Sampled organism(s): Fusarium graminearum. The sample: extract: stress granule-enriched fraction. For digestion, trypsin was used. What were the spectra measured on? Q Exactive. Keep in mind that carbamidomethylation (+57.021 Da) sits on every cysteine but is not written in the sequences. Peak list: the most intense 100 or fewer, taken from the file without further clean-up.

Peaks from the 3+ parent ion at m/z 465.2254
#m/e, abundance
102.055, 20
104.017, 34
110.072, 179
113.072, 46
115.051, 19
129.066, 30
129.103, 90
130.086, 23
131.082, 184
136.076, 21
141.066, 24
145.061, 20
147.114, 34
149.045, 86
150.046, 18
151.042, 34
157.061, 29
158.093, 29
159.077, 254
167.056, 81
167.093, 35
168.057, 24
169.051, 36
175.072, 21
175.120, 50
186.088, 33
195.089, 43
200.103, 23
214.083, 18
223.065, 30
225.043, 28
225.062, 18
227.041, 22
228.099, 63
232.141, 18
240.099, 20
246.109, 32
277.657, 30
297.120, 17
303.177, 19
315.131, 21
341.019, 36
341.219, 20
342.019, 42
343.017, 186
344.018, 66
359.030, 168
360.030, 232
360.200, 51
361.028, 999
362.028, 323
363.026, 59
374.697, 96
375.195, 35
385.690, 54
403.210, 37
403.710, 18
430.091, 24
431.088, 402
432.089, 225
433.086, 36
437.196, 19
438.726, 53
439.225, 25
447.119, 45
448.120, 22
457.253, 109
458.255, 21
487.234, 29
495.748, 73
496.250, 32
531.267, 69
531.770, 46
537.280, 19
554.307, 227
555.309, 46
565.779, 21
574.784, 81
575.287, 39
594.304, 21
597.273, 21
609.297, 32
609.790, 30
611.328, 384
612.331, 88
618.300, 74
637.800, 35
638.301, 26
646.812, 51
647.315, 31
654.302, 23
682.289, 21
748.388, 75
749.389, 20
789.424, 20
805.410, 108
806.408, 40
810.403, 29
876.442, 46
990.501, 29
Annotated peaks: imm(H) (110.07); internal AG (129.07); a2 (131.08); b2-H2O (141.07); internal GS (145.06); internal SS-H2O (157.06); y1-NH3 (158.09); b2 (159.08); internal GH-CO (167.09); internal SS (175.07); y1 (175.12); internal AN (186.09); internal GH (195.09); b3-H2O (228.10); y2 (232.14); b3 (246.11); y6^2 (277.66); y3 (303.18); b4-H2O (315.13); y4 (360.20); y8^2 (374.70); y8^2 isotope (375.20); y9^2 (403.21); y9^2 isotope (403.71); y10^2 (438.73); y10^2 isotope (439.23); y5 (457.25); y5 isotope (458.26); y11-NH3^2 (487.23); y11^2 (495.75); y11^2 isotope (496.25); y12^2 (531.27); y12^2 isotope (531.77); y6-NH3 (537.28); y6 (554.31); y6 isotope (555.31); y13-H2O^2 (565.78); y13^2 (574.78); y13^2 isotope (575.29); y7-NH3 (594.30); y14-H2O^2 (609.30); y14-NH3^2 (609.79); y7 (611.33); y7 isotope (612.33); y14^2 (618.30); y15-H2O^2 (637.80); y15-H2O^2 isotope (638.30); y15^2 (646.81); y15^2 isotope (647.32); y8 (748.39); y8 isotope (749.39); y9 (805.41); y9 isotope (806.41); y10 (876.44)
Matches:
1. TGSSANAGHGPPGAGR: 99%
Mods: none; Monoisotopic mass: 1392.6494 Da; Mass error: +3.5 ppm; Intensity explained: 46%; Backbone bonds with an ion: 15 of 15; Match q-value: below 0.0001